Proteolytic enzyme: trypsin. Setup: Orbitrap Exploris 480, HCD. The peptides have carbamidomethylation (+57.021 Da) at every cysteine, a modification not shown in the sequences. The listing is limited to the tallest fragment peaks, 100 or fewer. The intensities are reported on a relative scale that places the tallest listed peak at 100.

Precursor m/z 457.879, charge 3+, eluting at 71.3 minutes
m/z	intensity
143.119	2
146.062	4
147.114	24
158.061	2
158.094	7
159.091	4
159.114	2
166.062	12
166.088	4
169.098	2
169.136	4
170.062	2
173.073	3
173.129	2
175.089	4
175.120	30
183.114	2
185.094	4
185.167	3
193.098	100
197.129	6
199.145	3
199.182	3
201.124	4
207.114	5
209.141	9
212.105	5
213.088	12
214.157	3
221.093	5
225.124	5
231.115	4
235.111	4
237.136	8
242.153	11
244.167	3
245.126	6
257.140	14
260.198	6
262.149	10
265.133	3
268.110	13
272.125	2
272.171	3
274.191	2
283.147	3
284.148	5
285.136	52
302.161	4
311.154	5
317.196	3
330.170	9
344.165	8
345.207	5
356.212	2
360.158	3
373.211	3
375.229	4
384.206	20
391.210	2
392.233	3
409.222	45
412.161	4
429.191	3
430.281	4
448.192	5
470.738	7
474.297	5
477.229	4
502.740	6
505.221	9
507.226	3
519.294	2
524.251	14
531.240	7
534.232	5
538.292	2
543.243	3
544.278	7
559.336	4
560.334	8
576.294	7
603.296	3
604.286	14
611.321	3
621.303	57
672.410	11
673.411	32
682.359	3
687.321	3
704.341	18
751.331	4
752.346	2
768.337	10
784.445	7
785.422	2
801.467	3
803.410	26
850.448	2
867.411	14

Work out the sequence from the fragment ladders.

Precursor m/z 457.879 at 3+ works out to 1370.615 Da neutral mass.

y ladder, read from the C-terminal end, beginning with water plus a proton (19.018):
y1 175.120: +156.102 = R
y2 262.149: +87.029 = S
y3 409.222: +147.073 = F
y4 524.251: +115.029 = D
y5 621.303: +97.052 = P
y6 768.337: +147.034 = M(+15.99)
y7 867.411: +99.074 = V
Final y -> MH+: 504.21 = a gap, left open

b series, read from the N-terminus, starting from a proton (1.007):
b2 221.093: +220.086 = possibly G + Y
b4 505.221: +284.128 = possibly F + H
b5 604.286: +99.065 = V
b6 751.331: +147.045 = M(+15.99)

From these steps alone: (220.086 Da)(284.128 Da)VM[Oxidation]PDFSR.

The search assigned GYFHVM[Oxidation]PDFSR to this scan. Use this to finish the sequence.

220.086 Da is GY, whose residues add up to 220.085.
284.128 Da is FH, whose residues add up to 284.127.
Total: 1370.608 Da calculated, 1370.615 Da from the precursor.

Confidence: 0.99
Explained peaks:
158.094  y1-NH3
175.120  y1
193.098  a2
221.093  b2
245.126  y2-NH3
262.149  y2
311.154  y5++
344.165  int VM[Oxidation]P
360.158  int PDF
384.206  int FHV
391.210  y3-H2O
409.222  y3
470.738  y8-CH4SO++
477.229  a4
502.740  y8++
505.221  b4
507.226  y4-NH3
524.251  y4
531.240  int FHVM[Oxidation]
576.294  a5
603.296  y5-H2O
604.286  b5
621.303  y5
704.341  y6-CH4SO
751.331  b6
768.337  y6
803.410  y7-CH4SO
867.411  y7